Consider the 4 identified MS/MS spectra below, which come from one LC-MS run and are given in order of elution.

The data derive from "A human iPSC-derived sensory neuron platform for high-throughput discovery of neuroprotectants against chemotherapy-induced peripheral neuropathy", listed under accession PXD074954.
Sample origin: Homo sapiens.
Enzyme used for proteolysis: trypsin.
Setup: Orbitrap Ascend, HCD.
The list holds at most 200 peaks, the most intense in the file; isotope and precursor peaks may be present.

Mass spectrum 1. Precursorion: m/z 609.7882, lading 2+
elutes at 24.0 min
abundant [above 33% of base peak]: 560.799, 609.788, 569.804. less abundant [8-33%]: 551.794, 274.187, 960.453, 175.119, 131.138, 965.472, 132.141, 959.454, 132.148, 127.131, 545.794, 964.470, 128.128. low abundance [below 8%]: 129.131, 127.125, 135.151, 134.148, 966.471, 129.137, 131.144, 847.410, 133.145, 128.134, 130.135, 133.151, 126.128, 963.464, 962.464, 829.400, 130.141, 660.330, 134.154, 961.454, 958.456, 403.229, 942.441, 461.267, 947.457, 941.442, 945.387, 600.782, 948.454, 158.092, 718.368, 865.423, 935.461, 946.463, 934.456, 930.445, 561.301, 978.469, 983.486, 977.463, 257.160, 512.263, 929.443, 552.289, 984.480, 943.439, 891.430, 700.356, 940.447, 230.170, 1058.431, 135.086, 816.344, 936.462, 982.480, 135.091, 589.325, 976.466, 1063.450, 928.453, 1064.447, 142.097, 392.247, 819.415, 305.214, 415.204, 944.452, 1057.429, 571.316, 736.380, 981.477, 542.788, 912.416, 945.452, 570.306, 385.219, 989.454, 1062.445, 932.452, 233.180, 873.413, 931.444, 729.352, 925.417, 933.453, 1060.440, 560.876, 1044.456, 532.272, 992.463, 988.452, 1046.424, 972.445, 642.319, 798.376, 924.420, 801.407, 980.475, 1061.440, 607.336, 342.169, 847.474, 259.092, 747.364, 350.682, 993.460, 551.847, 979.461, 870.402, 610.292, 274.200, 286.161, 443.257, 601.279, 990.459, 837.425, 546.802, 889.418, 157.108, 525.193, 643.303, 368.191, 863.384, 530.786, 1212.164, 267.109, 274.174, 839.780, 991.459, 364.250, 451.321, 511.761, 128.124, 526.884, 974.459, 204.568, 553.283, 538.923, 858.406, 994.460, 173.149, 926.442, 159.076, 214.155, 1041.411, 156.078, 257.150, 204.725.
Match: [TMTpro]-SS[Phospho]QEEVR, probability 95%
Labelled peaks: 560.799 is parent-H3PO4++; 609.788 is parent++; 274.187 is y2; 175.119 is y1; 131.138 is tag reporter; 132.141 is tag reporter; 132.148 is tag reporter; 127.131 is tag reporter; 128.128 is tag reporter; 129.131 is tag reporter; 127.125 is tag reporter; 135.151 is tag reporter; 134.148 is tag reporter; 129.137 is tag reporter; 131.144 is tag reporter; 847.410 is b5-H3PO4; 133.145 is tag reporter; 128.134 is tag reporter; 130.135 is tag reporter; 133.151 is tag reporter; 126.128 is tag reporter; 130.141 is tag reporter; 660.330 is y5; 134.154 is tag reporter; 403.229 is y3; 461.267 is b2-H3PO4; 945.387 is b5; 600.782 is parent-H2O++; 158.092 is y1-NH3; 718.368 is b4-H3PO4; 561.301 is parent-H3PO4++ 13C; 257.160 is y2-NH3; 816.344 is b4; 589.325 is b3-H3PO4; 392.247 is b1; 305.214 is whole tag; 385.219 is y3-H2O; 729.352 is y6-H3PO4; 1044.456 is b6; 532.272 is y4; 642.319 is y5-H2O; 259.092 is internal-EE; 610.292 is parent++ 13C; 601.279 is parent-H2O++ 13C; 157.108 is y1-H2O; 643.303 is y5-NH3; 364.250 is a1; 128.124 is tag reporter

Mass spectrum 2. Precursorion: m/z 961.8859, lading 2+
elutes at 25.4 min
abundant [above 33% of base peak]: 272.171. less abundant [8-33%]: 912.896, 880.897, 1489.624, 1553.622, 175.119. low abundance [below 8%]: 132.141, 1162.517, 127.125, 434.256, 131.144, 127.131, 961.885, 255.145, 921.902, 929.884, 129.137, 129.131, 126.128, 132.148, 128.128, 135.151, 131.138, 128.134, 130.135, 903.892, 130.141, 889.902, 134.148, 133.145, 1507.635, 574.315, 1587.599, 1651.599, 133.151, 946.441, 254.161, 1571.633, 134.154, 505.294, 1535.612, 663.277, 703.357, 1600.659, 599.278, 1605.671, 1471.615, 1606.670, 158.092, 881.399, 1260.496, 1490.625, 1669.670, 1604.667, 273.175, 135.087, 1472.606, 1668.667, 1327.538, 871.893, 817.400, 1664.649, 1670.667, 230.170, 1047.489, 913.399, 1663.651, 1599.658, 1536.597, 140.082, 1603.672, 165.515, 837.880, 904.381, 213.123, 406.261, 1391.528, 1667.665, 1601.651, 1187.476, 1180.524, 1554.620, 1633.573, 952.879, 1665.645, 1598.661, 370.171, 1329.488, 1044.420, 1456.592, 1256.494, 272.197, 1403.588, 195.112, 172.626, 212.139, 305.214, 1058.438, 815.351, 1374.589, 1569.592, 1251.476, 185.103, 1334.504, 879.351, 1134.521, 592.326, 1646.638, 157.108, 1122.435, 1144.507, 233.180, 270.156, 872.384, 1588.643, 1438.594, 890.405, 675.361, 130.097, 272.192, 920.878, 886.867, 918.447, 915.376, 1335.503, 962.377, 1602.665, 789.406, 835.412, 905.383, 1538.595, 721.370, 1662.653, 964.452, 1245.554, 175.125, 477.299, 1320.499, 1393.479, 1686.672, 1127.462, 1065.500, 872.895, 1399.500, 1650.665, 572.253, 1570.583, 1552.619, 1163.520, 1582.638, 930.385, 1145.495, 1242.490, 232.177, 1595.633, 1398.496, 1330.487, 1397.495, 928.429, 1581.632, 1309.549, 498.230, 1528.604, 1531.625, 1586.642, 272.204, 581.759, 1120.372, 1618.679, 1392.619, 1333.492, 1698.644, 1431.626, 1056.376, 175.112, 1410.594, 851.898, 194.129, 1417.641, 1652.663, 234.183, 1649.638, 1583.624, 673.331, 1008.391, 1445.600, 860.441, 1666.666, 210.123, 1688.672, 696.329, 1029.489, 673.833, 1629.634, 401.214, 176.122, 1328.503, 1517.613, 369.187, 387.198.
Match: [TMTpro]-EAS[Phospho]ENETDM[Oxidation]EDPR, probability 98%
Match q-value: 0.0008
Labelled peaks: 272.171 is y2; 912.896 is parent-H3PO4++; 1553.622 is b11-H3PO4; 175.119 is y1; 132.141 is tag reporter; 1162.517 is b8-H3PO4; 127.125 is tag reporter; 434.256 is b1; 131.144 is tag reporter; 127.131 is tag reporter; 961.885 is parent++; 255.145 is y2-NH3; 929.884 is parent-CH4SO++; 129.137 is tag reporter; 129.131 is tag reporter; 126.128 is tag reporter; 132.148 is tag reporter; 128.128 is tag reporter; 135.151 is tag reporter; 131.138 is tag reporter; 128.134 is tag reporter; 130.135 is tag reporter; 130.141 is tag reporter; 134.148 is tag reporter; 133.145 is tag reporter; 574.315 is b3-H3PO4; 1587.599 is b11-CH4SO; 1651.599 is b11; 133.151 is tag reporter; 946.441 is b6-H3PO4; 254.161 is y2-H2O; 134.154 is tag reporter; 505.294 is b2; 663.277 is y5; 703.357 is b4-H3PO4; 599.278 is y5-CH4SO; 158.092 is y1-NH3; 1260.496 is b8; 817.400 is b5-H3PO4; 1047.489 is b7-H3PO4; 913.399 is parent-H3PO4++ 13C; 406.261 is a1; 1391.528 is y12-H3PO4; 1187.476 is y10-CH4SO; 1554.620 is b11-H3PO4 13C; 952.879 is parent-H2O++; 370.171 is y3-NH3; 1044.420 is b6; 305.214 is whole tag; 1058.438 is y9-CH4SO; 815.351 is y7-CH4SO; 1251.476 is y10; 879.351 is y7; 157.108 is y1-H2O; 1122.435 is y9; 1438.594 is b10-H3PO4; 915.376 is b5; 477.299 is a2; 1320.499 is y11-H3PO4; 1127.462 is b7-H2O; 1650.665 is b12-H3PO4; 1163.520 is b8-H3PO4 13C; 930.385 is parent-CH4SO++ 13C; 1242.490 is b8-H2O; 1309.549 is b9-H3PO4; 498.230 is y4-H2O; 1008.391 is y8; 176.122 is y1 13C; 369.187 is y3-H2O; 387.198 is y3

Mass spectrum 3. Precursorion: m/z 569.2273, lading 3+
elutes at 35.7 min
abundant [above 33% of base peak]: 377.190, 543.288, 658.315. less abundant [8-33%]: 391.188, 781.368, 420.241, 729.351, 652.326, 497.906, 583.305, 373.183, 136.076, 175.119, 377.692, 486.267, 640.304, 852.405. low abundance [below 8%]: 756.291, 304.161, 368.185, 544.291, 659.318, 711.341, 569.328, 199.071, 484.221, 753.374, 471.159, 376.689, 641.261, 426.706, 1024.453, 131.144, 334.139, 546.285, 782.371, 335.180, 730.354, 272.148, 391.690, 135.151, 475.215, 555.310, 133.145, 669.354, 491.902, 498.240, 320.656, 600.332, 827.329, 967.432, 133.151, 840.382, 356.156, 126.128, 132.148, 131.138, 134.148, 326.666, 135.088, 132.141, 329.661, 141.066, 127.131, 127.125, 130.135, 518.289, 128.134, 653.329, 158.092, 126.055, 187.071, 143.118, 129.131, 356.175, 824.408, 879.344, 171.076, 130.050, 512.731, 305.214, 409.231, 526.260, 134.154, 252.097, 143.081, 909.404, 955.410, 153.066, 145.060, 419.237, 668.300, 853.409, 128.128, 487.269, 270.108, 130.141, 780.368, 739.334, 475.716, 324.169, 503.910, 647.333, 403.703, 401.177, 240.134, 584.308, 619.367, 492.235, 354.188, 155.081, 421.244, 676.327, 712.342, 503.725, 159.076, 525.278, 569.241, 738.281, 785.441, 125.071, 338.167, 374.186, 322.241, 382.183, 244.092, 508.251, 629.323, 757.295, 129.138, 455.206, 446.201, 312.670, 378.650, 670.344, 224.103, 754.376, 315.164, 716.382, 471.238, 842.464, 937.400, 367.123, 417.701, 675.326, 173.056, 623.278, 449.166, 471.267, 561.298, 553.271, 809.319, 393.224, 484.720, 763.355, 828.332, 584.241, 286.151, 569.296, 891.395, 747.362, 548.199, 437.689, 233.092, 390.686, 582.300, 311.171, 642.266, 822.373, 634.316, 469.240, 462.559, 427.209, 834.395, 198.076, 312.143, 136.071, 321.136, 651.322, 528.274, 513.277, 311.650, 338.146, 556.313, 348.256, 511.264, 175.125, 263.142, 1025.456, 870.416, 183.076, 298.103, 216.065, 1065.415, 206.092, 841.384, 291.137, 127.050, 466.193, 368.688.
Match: [TMTpro]-DYS[Phospho]EADGLS[Phospho]ER, probability 99%
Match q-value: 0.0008
Labelled peaks: 543.288 is y5-H3PO4; 658.315 is y6-H3PO4; 781.368 is b4-H3PO4; 420.241 is b1; 729.351 is y7-H3PO4; 652.326 is b3-H3PO4; 583.305 is b2; 373.183 is y3-H3PO4; 136.076 is imm Y; 175.119 is y1; 486.267 is y4-H3PO4; 852.405 is b5-H3PO4; 756.291 is y6; 304.161 is y2; 544.291 is y5-H3PO4 13C; 659.318 is y6-H3PO4 13C; 471.159 is y3; 641.261 is y5; 1024.453 is b7-H3PO4; 131.144 is tag reporter; 782.371 is b4-H3PO4 13C; 730.354 is y7-H3PO4 13C; 272.148 is y5-H3PO4++; 135.151 is tag reporter; 555.310 is a2; 133.145 is tag reporter; 827.329 is y7; 967.432 is b6-H3PO4; 133.151 is tag reporter; 126.128 is tag reporter; 132.148 is tag reporter; 131.138 is tag reporter; 134.148 is tag reporter; 132.141 is tag reporter; 329.661 is y6-H3PO4++; 127.131 is tag reporter; 127.125 is tag reporter; 130.135 is tag reporter; 128.134 is tag reporter; 653.329 is b3-H3PO4 13C; 158.092 is y1-NH3; 187.071 is internal-AD; 129.131 is tag reporter; 879.344 is b4; 305.214 is whole tag; 134.154 is tag reporter; 145.060 is internal-DG-CO; 853.409 is b5-H3PO4 13C; 128.128 is tag reporter; 487.269 is y4-H3PO4 13C; 130.141 is tag reporter; 584.308 is b2 13C; 421.244 is b1 13C; 159.076 is internal-AD-CO; 738.281 is y6-H2O; 374.186 is y3-H3PO4 13C; 244.092 is internal-ADG; 757.295 is y6 13C; 129.138 is tag reporter; 378.650 is y6++; 173.056 is internal-DG; 809.319 is y7-H2O; 828.332 is y7 13C; 584.241 is y4; 286.151 is y2-H2O; 642.266 is y5 13C; 321.136 is y5++; 556.313 is a2 13C; 1025.456 is b7-H3PO4 13C; 1065.415 is b6

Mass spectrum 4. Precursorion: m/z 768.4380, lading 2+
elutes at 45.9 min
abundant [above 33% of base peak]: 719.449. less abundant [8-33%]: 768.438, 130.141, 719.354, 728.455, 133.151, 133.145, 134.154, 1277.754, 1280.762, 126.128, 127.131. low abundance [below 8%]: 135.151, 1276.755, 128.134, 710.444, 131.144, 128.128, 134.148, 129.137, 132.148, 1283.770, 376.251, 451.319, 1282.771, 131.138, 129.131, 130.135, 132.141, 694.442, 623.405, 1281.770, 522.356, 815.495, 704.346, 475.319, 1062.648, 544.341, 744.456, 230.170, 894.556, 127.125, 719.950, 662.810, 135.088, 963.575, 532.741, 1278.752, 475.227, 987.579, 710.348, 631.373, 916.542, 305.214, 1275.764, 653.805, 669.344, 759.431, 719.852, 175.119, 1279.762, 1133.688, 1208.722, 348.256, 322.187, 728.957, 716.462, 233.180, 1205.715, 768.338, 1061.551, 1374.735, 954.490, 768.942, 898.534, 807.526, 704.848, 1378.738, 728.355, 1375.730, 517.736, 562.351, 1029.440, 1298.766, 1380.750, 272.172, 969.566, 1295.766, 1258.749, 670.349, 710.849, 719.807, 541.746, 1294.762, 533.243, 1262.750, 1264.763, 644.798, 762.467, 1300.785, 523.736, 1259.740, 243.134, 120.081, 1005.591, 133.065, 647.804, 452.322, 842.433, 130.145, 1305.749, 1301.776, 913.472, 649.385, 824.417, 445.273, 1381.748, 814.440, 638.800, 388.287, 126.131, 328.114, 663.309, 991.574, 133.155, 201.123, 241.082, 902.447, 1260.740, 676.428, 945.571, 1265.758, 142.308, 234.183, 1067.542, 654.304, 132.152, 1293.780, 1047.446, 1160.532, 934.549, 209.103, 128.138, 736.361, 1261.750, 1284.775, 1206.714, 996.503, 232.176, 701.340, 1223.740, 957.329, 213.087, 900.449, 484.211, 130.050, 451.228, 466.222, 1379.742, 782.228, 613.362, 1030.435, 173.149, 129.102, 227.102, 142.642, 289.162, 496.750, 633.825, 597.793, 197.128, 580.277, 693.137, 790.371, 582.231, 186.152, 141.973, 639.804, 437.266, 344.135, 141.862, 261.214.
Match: [TMTpro]-AVS[Phospho]SLATAK[TMTpro], probability 98%
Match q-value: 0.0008
Labelled peaks: 719.449 is parent-H3PO4++; 768.438 is parent++; 130.141 is tag reporter; 133.151 is tag reporter; 133.145 is tag reporter; 134.154 is tag reporter; 126.128 is tag reporter; 127.131 is tag reporter; 135.151 is tag reporter; 128.134 is tag reporter; 131.144 is tag reporter; 128.128 is tag reporter; 134.148 is tag reporter; 129.137 is tag reporter; 132.148 is tag reporter; 376.251 is b1; 451.319 is y1; 131.138 is tag reporter; 129.131 is tag reporter; 130.135 is tag reporter; 132.141 is tag reporter; 694.442 is y4; 623.405 is y3; 522.356 is y2; 815.495 is b6-H3PO4; 475.319 is b2; 1062.648 is y8-H3PO4; 544.341 is b3-H3PO4; 744.456 is b5-H3PO4; 894.556 is y6; 127.125 is tag reporter; 719.950 is parent-H3PO4++ 13C; 963.575 is y7-H3PO4; 987.579 is b8-H3PO4; 631.373 is b4-H3PO4; 916.542 is b7-H3PO4; 305.214 is whole tag; 759.431 is parent-H2O++; 348.256 is a1; 1061.551 is y7; 768.942 is parent++ 13C; 807.526 is y5; 452.322 is y1 13C; 842.433 is b5; 130.145 is tag reporter; 913.472 is b6; 824.417 is b5-H2O; 814.440 is a5; 126.131 is tag reporter; 133.155 is tag reporter; 201.123 is internal-SL; 676.428 is y4-H2O; 1067.542 is b8-H2O; 132.152 is tag reporter; 128.138 is tag reporter; 996.503 is b7-H2O